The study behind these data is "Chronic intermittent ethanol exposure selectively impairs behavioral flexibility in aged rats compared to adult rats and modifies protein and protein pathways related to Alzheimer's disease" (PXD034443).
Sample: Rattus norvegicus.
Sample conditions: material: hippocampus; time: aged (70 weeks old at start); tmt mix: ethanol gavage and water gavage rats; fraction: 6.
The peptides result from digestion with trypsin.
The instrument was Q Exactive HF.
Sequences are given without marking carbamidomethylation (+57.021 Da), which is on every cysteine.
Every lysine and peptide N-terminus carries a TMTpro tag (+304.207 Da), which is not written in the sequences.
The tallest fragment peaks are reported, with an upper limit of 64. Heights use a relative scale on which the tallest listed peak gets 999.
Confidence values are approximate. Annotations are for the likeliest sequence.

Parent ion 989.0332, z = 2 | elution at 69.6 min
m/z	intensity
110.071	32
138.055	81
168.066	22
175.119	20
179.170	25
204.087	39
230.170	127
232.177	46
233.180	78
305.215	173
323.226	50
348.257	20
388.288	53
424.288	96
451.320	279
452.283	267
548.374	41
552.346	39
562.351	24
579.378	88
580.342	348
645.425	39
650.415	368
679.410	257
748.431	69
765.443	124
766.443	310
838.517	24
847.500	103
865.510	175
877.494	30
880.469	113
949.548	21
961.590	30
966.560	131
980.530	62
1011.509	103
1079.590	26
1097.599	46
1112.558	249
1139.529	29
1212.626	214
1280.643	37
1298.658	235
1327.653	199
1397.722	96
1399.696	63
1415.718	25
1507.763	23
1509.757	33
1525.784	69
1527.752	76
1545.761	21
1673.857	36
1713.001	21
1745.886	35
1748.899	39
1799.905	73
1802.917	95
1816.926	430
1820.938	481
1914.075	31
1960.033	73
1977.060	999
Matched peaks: 451.320 = y1, 579.378 = y2, 650.415 = y3, 765.443 = y4, 880.469 = y5, 1011.509 = y6, 1112.558 = y7, 1298.658 = y9, 1397.722 = y10, 1525.784 = y11, 452.283 = b1, 580.342 = b2, 679.410 = b3, 766.443 = b4, 865.510 = b5, 966.560 = b6, 1097.599 = b7, 1212.626 = b8, 1327.653 = b9, 562.351 = y2-NH3, 1280.643 = y9-H2O, 1507.763 = y11-H2O, 748.431 = b4-H2O, 847.500 = b5-H2O, 1079.590 = b7-H2O, 424.288 = a1, 552.346 = a2, 980.530 = parent-NH3^2, 1977.060 = parent, 305.215 = intact tag
Candidate: FQVSVTMDDAQK (99%)
PTMs: only the fixed ones
Calculated monoisotopic mass: 1976.0534 Da
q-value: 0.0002
Measured neutral mass: 1976.052 Da